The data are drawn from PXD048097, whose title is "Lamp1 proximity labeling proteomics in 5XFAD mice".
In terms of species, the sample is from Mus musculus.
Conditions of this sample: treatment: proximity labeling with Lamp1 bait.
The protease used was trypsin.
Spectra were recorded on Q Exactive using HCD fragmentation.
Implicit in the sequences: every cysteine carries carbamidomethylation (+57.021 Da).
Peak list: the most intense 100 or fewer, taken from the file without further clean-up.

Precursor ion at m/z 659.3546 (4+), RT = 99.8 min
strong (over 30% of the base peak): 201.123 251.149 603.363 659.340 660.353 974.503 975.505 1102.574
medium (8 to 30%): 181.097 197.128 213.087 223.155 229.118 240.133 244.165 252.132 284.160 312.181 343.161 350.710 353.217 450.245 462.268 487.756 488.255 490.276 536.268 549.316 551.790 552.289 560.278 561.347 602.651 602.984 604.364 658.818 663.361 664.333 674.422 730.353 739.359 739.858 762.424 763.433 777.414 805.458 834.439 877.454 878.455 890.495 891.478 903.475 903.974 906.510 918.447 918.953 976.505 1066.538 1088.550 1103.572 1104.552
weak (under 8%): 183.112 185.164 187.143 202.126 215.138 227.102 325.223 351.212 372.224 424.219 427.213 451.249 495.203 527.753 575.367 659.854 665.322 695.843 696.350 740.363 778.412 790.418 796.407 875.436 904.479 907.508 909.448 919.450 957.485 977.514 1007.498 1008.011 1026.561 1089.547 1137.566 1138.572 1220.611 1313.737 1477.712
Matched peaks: 312.18: y2 +HR, 536.27: y4 +SH, 664.33: y5 +Q, 777.41: y6 +L, 890.50: y7 +L, 1102.57: y9 +PD, 551.79: y9²⁺, 695.84: y12²⁺ +SSN, 1477.71: y13 +S, 739.36: y13²⁺, 918.45: y17²⁺, 251.15: b2 +HI, 490.28: b5 +PAA, 603.36: b6 +L, 350.71: b7²⁺ +P, 730.35: y13-H2O²⁺, 909.45: y17-H2O²⁺, 1007.50: y19-H2O²⁺, 1026.56: b11-H2O, 223.16: a2, 575.37: a6, 240.13: int(PAA), 284.16: int(PVS), 353.22: int(IPAA), 351.21: b7²⁺ M+1, 552.29: y9²⁺ M+1, 604.36: b6 M+1, 696.35: y12²⁺ M+1, 739.86: y13²⁺ M+1, 740.36: y13²⁺ M+2, 778.41: y6 M+1, 918.95: y17²⁺ M+1, 919.45: y17²⁺ M+2, 1103.57: y9 M+1
Best match: HIPAALPVSGTLSSSNPDLLQSHHR
Certainty: fairly confident, 90%
Other possibilities: nothing close
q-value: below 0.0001 | Protein match: Rap guanine nucleotide exchange factor 2 (Rapgef2, Q8CHG7) | Protein positions: 571-595 | Species: Mus musculus | Observed mass: 2633.389 Da | Stretches of unproven order: H1-I2, P3-A5, S9-L12, S14-N16, P17-D18, S22-H23, H24-R25
Likely co-fragmented peptide: DLNPDVNVFQR/2 at m/z 658.83, with 229.12: b2, 343.16: b3, 450.25: y3, 549.32: y4, 663.36: y5, 762.42: y6, 877.45: y7, 974.50: y8, 1088.55: y9